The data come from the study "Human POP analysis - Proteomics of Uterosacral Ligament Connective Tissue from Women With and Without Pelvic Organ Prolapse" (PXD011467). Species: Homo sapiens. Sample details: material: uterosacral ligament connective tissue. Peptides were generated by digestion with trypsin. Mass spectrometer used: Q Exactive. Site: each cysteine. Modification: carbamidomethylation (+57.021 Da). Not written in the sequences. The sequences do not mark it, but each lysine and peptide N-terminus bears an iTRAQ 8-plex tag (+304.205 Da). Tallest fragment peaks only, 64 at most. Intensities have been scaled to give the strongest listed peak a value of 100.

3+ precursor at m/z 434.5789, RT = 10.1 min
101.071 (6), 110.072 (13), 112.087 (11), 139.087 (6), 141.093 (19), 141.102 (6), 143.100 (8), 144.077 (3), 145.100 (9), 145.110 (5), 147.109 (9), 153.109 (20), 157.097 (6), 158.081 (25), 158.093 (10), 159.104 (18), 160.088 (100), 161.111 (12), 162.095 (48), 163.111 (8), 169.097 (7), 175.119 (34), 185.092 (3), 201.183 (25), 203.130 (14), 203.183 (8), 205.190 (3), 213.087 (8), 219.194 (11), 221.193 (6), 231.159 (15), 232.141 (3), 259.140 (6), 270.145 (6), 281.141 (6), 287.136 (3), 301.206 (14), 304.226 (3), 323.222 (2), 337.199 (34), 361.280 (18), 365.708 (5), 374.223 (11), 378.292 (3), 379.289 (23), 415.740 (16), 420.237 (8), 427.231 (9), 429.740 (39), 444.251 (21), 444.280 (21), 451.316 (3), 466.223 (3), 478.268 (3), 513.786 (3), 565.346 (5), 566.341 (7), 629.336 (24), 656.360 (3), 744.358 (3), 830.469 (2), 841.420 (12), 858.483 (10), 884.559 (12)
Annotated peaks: 175.119 y1; 444.251 y4; 629.336 y6; 744.358 y7; 841.420 y8; 281.141 y8^3; 231.159 b1^2; 337.199 b3^2; 365.708 b4^2; 858.483 b5; 429.740 b5^2; 478.268 b6^2; 513.786 b7^2; 158.093 y1-NH3; 259.140 y2-NH3; 427.231 y4-NH3; 656.360 b3-NH3; 270.145 internal PAT; 101.071 immonium Q; 112.087 immonium R-NH3
Putative IDs:
1) RPDGQPATR [99%]
Modified residues: only the fixed ones | Formula: C47[13C]7H92N19[15N]O17 | Theoretical neutral mass: 1300.7155 Da | Protein: Basement membrane-specific heparan sulfate proteoglycan core protein (HSPG2, P98160) | Protein's organism: Homo sapiens | Measured neutral mass: 1300.715 Da | Stretches of unproven order: none